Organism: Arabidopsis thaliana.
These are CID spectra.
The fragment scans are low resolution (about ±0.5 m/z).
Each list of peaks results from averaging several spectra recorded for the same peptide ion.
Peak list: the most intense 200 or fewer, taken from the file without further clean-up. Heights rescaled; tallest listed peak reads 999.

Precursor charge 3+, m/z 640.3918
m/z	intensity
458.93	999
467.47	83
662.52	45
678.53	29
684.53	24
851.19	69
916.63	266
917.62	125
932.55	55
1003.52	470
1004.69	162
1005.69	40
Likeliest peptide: [iTRAQ8plex]-VIC[Carbamidomethyl]AIAAPPALSK[iTRAQ8plex] - low
Peaks accounted for:
* 916.63 = y6
* 458.93 = y6^2
* 932.55 = b6
* 1003.52 = b7
* 917.62 = y6 M+1
* 1004.69 = b7 M+1